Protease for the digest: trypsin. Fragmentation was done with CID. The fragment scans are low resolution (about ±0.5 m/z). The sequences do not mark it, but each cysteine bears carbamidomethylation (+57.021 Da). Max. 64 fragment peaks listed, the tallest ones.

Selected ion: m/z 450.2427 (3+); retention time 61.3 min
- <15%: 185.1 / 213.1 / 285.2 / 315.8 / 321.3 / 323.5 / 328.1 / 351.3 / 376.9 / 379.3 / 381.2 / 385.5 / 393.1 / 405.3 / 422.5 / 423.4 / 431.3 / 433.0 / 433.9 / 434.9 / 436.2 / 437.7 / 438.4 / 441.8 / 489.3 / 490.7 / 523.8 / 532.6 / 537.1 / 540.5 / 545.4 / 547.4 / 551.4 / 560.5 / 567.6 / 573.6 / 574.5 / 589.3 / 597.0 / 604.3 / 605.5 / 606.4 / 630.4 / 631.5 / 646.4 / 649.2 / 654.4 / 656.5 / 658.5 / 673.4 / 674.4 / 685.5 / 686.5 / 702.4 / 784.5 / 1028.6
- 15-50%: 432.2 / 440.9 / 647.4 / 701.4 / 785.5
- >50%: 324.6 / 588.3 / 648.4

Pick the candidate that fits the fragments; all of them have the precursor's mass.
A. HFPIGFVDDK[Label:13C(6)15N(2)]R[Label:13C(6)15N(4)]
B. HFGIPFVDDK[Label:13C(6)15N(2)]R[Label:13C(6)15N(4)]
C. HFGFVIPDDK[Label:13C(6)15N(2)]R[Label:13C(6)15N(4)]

Choose C, HFGFVIPDDK[Label:13C(6)15N(2)]R[Label:13C(6)15N(4)]. Number of matched b and y ions: 8 for A, 8 for B and 15 for C.

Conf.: 99%
Labelled peaks:
ion	m/z
y1	185.1
b2	285.2
y2	321.3
y5^2	324.6
b6^2	351.3
b4	489.3
y9-18^2	523.8
y9^2	532.6
y4	551.4
b5	588.3
b5 M+1	589.3
y10^2	606.4
y5-18	630.4
y5-18 M+1	631.5
y5	648.4
b6	701.4
b6 M+1	702.4
b9	1028.6